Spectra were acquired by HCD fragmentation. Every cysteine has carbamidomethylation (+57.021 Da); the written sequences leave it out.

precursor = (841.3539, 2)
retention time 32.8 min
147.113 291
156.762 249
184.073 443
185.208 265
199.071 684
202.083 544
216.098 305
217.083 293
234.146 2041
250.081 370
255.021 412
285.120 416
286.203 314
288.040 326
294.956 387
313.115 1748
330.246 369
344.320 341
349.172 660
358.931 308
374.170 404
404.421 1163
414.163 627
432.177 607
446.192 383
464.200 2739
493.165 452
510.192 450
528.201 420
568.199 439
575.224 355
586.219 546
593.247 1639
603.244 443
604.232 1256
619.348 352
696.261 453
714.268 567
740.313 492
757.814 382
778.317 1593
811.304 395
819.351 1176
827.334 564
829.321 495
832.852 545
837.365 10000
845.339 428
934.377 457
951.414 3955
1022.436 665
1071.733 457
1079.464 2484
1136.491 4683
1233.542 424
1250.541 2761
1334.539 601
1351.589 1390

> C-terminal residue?
It is lysine (K).

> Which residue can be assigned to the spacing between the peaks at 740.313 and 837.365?
A residue mass of 97.053, that of proline (P), matches the observed gap of 97.052.

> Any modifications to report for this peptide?
No, none.

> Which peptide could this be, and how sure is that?
GGSETNGGANPFEDDSK
Match confidence: 0.99

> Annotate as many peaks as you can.
- 147.11: y1
- 184.07: b3-H2O
- 199.07: internal-SE-H2O
- 202.08: b3
- 216.10: internal-TN
- 217.08: internal-SE
- 234.15: y2
- 313.12: b4-H2O
- 349.17: y3
- 374.17: internal-PFE
- 414.16: b5-H2O
- 432.18: b5
- 446.19: y4-H2O
- 464.20: y4
- 528.20: b6-H2O
- 575.22: y5-H2O
- 586.22: b7-NH3
- 593.25: y5
- 603.24: b7
- 714.27: b9-NH3
- 740.31: y6
- 819.35: y7-H2O
- 827.33: b10-H2O
- 832.85: prec-NH3^2
- 837.37: y7
- 845.34: b10
- 934.38: y8-NH3
- 951.41: y8
- 1022.44: y9
- 1079.46: y10
- 1136.49: y11
- 1250.54: y12
- 1334.54: y13-NH3
- 1351.59: y13

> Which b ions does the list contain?
b3, b5, b7 and b10.

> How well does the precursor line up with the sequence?
The calculated m/z equals 841.3504; accordingly, the error equals +4.1 ppm.